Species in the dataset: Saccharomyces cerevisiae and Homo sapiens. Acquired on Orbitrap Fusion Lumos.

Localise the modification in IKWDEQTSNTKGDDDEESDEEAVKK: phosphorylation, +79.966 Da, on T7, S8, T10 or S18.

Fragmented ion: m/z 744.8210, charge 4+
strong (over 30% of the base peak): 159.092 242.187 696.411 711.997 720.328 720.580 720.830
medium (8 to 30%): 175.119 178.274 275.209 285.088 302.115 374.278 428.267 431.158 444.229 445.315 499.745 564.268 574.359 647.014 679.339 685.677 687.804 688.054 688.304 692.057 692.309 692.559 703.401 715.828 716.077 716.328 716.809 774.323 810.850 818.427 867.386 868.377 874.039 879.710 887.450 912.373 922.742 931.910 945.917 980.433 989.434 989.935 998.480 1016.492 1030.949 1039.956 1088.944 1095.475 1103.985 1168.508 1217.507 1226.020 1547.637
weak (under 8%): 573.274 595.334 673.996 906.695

The answer is S18, corresponding to IKWDEQTSNTKGDDDEES(ph)DEEAVKK. Modification at S18 explains b15^2 at 867.386 and b16^2 at 931.910; modification at T10 does not. The fragment evidence, b15^2 at 867.386 and b16^2 at 931.910, agrees with S18 but not with S8. Judged by b15^2 at 867.386 and b16^2 at 931.910, the fit is to S18 and not to T7.

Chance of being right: 99%
Assigned peaks:
- 159.09: immonium W
- 242.19: b2
- 275.21: y2
- 302.12: internal WD
- 374.28: y3
- 428.27: b3
- 431.16: internal WDE
- 444.23: y8-98^2
- 445.32: y4
- 573.27: y10-98^2
- 574.36: y5
- 688.30: y12-98^2
- 703.40: y6
- 720.33: precursor-98^4
- 720.58: precursor-98^4 M+1
- 720.83: precursor-98^4 M+2
- 774.32: y14-98^2
- 818.43: y7
- 867.39: b15^2
- 887.45: y8-98
- 912.37: y23^3
- 931.91: b16^2
- 945.92: y17-98^2
- 989.43: y18-98^2
- 989.94: y18-98^2 M+1
- 1016.49: y9-98
- 1030.95: b18-98^2
- 1039.96: y19-98^2
- 1088.94: y19^2
- 1103.99: y20-98^2
- 1168.51: y21-98^2
- 1217.51: y21^2
- 1226.02: y22-98^2
- 1547.64: y14-98